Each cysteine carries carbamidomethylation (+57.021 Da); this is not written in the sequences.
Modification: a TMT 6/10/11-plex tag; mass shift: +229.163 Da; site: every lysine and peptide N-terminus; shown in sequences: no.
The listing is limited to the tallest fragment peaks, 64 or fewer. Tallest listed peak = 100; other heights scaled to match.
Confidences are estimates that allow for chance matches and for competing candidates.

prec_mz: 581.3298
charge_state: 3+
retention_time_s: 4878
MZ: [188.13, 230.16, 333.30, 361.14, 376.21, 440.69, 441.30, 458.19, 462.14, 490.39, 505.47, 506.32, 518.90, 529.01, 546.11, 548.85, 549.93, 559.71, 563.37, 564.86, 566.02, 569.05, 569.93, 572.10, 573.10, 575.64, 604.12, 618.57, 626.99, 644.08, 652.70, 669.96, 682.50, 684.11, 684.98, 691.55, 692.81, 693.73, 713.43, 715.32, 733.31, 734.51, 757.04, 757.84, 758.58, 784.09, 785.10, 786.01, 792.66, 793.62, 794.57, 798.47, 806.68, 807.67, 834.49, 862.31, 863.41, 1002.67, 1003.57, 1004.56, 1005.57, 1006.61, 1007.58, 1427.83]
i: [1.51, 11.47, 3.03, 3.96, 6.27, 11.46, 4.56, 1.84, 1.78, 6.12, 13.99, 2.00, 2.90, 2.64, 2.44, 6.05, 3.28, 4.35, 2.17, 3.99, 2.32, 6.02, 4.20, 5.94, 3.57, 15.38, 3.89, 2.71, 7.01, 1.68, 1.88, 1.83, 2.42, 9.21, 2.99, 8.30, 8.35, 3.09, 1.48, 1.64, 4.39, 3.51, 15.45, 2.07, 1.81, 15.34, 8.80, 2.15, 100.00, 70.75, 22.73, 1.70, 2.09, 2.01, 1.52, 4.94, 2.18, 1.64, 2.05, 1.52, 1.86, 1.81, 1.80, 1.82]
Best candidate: MENEEFKK - very strong, 99%
Calculated monoisotopic mass: 1740.9689 Da
Annotated peaks: 376.21 -> y1 +K | 440.69 -> y3^2+ +FK | 626.99 -> y6^2+ +NEE | 691.55 -> y7^2+ +E | 361.14 -> b1 +M | 604.12 -> b3 +EN | 733.31 -> b4 +E | 862.31 -> b5 +E | 684.11 -> b7^2+ +FK | 682.50 -> y7-H2O^2+ | 333.30 -> a1 | 505.47 -> y4^2+ or b6^2+ | 575.64 -> p-H2O^3+ | 863.41 -> b5 M+1

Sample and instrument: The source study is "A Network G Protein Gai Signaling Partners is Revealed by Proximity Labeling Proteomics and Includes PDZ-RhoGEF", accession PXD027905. Sampled organism(s): Homo sapiens. Proteins were subjected to digestion with trypsin. Mass spectrometer Orbitrap Fusion, fragmentation CID. Expect fragment mass errors of up to 0.5 m/z.